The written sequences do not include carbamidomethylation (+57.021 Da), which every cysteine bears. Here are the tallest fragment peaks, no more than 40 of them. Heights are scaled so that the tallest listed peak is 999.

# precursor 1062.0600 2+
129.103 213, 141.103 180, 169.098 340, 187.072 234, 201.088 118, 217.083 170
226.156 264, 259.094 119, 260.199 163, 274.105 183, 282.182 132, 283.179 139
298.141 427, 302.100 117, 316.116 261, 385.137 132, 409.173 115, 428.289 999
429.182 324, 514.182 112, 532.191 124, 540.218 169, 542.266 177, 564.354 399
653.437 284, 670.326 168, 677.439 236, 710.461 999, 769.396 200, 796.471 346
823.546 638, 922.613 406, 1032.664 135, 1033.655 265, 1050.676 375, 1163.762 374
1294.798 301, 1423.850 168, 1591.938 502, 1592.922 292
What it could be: {"TDGEEPAEMIQVLGPKPALK": 0.99}
PTMs: none
Formula: C93H155N23O31S
Error: +3.5 ppm
Bond coverage: 13 of 19
Protein's organism: Homo sapiens
Annotated peaks:
129.10	y1-H2O
141.10	PA-CO internal
169.10	PA internal
187.07	GE internal
201.09	AE internal
217.08	b2
226.16	PK internal
259.09	EE internal
260.20	y2
274.11	b3
282.18	PAL internal
283.18	GPK internal
298.14	EPA internal
302.10	DGE internal
316.12	GEE internal
385.14	b4-H2O
428.29	y4
429.18	PAEM internal
514.18	b5-H2O
532.19	b5
542.27	PAEMI internal
653.44	y6
670.33	PAEMIQ internal
710.46	y7
796.47	y15++
823.55	y8
922.61	y9
1033.66	y10-NH3
1050.68	y10
1163.76	y11
1294.80	y12
1423.85	y13
1591.94	y15

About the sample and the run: Sample: Homo sapiens. Dissociation method: HCD.